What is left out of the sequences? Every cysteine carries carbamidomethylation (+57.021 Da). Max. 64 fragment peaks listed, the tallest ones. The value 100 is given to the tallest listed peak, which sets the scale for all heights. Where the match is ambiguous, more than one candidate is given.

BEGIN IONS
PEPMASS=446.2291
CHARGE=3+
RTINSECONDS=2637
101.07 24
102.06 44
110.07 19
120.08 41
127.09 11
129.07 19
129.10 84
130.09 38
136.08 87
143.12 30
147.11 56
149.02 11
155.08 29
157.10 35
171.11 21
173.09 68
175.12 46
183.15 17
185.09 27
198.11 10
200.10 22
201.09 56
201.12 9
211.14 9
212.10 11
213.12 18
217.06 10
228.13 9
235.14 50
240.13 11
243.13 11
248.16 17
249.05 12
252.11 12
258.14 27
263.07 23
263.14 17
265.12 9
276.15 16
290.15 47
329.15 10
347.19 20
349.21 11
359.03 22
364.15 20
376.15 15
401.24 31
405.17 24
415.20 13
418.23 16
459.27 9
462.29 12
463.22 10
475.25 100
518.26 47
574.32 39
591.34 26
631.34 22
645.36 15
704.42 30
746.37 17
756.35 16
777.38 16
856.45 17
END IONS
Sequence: AEYVAGTAVGAAEK (prob. 0.99)
Precursor error: -1.2 ppm | Matched intensity: 45% | Source protein: Uncharacterized protein (D9Q98_008985, A0A9D4TGZ0) | Position in protein: 558-571 | Species: Chlorella vulgaris | Order not shown by the fragments: A1-E2, A5-T7
Assigned peaks: 102.06 immonium E | 129.10 y1-H2O | 130.09 y1-NH3 | 136.08 immonium Y | 147.11 y1 | 173.09 a2 | 200.10 GAA internal | 201.09 b2 | 228.13 VAG internal | 258.14 y2-H2O | 276.15 y2 | 329.15 GAAE internal | 347.19 y3 | 364.15 b3 | 418.23 y4 | 463.22 b4 | 475.25 y5 | 574.32 y6 | 645.36 y7 | 856.45 y10-H2O
Likely co-fragmented peptide: SPLELTTK/2 at m/z 444.76, with 185.09 b2 | 248.16 y2 | 349.21 y3 | 462.29 y4 | 591.34 y5 | 704.42 y6

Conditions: Species of origin: Chlorella vulgaris. Conditions of this sample: material: whole cells; treatment: spark discharge; extract: pellet; time: directly processed. The protease used was trypsin. Run on Q Exactive, fragmented with HCD.